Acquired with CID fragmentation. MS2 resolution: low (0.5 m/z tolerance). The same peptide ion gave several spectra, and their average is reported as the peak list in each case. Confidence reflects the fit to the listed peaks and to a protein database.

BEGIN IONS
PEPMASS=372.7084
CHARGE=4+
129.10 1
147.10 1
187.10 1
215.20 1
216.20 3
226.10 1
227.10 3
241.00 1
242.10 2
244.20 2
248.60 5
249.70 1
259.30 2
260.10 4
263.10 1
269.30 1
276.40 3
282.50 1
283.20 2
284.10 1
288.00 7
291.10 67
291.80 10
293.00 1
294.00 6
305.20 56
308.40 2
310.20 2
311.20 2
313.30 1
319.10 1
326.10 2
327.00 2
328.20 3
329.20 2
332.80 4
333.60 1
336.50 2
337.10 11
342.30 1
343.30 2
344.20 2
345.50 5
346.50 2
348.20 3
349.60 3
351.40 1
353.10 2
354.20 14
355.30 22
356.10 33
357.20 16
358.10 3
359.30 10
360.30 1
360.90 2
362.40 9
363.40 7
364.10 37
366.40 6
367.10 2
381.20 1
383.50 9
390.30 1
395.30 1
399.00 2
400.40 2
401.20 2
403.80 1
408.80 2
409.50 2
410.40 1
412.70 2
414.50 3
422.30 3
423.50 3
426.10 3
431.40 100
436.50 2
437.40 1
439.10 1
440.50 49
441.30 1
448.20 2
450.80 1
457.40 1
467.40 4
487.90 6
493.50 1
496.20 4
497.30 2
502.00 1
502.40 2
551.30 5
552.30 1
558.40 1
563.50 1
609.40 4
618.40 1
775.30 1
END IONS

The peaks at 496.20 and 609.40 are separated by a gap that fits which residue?
Measured gap 113.20 versus residue mass 113.08: a match to leucine or isoleucine (L/I).

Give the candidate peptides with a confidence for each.
1) GHFGPINTIAVHPK (prob. 0.99)

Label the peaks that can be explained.
431.40 [y8-H2O 2+], 305.20 [b6 2+], 440.50 [y8 2+], 364.10 [y10 3+], 383.50 [y7 2+], 362.40 [b7 2+], 551.30 [y5], 496.20 [b5], 609.40 [b6], 227.10 [y2-NH3], 412.70 [b8 2+], 497.30 [b5 13C], 552.30 [y5 13C]

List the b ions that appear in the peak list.
b5, b6, b7 and b8.

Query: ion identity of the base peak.
For m/z 431.40, the assignment is y8-H2O 2+: the last 8 residues (NTIAVHPK), charge 2+ after loss of water.